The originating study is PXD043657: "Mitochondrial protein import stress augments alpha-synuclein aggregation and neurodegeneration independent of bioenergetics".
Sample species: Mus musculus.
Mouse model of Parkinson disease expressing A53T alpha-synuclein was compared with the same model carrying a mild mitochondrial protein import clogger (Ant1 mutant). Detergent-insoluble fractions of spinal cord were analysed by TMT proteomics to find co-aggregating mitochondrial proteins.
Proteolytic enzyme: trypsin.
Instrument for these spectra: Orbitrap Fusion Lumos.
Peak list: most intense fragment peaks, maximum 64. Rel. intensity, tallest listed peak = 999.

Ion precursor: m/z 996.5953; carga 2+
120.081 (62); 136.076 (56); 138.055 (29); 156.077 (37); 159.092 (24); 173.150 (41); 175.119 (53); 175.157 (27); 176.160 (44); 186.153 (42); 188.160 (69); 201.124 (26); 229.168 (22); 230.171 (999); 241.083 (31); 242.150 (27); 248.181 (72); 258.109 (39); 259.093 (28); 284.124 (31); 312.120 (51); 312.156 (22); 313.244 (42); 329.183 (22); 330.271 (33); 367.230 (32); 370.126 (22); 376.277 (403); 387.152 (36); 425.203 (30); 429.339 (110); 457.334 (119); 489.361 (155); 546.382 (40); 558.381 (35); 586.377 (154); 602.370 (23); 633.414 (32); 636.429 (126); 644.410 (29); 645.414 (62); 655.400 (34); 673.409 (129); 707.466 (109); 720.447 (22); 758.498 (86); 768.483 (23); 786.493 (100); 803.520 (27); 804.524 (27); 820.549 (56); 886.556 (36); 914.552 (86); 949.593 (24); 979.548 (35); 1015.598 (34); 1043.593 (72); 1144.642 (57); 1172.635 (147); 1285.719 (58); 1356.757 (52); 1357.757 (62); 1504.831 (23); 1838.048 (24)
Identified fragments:
120.081: imm. F
201.124: internal SL
230.171: tag ion
241.083: internal EE-H2O
242.150: internal LQ
258.109: internal QE
259.093: internal EE
329.183: internal SLQ
330.271: a1
376.277: y1
387.152: internal QEE
429.339: a2
457.334: b2
489.361: y2
558.381: a3
586.377: b3
636.429: y3
645.414: a4
655.400: b4-H2O
673.409: b4
707.466: y4
758.498: a5
768.483: b5-H2O
786.493: b5
803.520: y5-NH3
804.524: y5-NH3 isotope
820.549: y5
886.556: a6
914.552: b6
949.593: y6
1015.598: a7
1043.593: b7
1144.642: a8
1172.635: b8
1285.719: b9
1356.757: b10
1357.757: b10 isotope
Possible peptides:
1. K(tmt)VESLQEEIAFLK(tmt) (strong)
2. (tmt)-KVESLQEEIAFLK(tmt) (very weak)
Positional isomers that this scan does not fully resolve.
Calculated mass: 1991.1709 Da
Precursor mass error: +2.6 ppm
Share of listed intensity explained: 79%
Bond coverage: 11 of 12
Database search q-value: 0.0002
Species: Mus musculus
Order taken from the database: K1-V2